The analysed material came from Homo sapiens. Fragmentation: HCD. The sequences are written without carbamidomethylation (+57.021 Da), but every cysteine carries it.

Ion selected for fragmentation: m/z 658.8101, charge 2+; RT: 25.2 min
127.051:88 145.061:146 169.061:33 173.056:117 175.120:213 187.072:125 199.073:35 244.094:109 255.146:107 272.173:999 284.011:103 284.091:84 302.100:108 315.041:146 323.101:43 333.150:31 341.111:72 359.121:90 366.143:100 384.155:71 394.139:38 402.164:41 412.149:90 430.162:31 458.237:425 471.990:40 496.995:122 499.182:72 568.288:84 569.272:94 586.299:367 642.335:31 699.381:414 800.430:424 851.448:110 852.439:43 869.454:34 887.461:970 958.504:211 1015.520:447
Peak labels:
145.061 a2+
169.061 GE-H2O internal
173.056 b2+
175.120 y1+
187.072 GE internal
244.094 GEG internal
255.146 y2-NH3+
272.173 y2+
284.091 b3-H2O+
302.100 b3+
341.111 b4-H2O+
359.121 b4+
402.164 a5+
412.149 b5-H2O+
430.162 b5+
458.237 y4+
499.182 b6-H2O+
568.288 y5-H2O+
569.272 y5-NH3+
586.299 y5+
699.381 y6+
800.430 y7+
869.454 y8-H2O+
887.461 y8+
958.504 y9+
1015.520 y10+
Call: N[Deamidated]GEGASTLQGEPR (0.99)
Chemical formula: C52H85N17O23 | Monoisotopic mass: 1315.6004 Da | Explained intensity: 86% | Backbone bonds with an ion: 10 of 12 | Protein match: Drebrin (DBN1, Q16643) | Protein positions: 482-494 | Species: Homo sapiens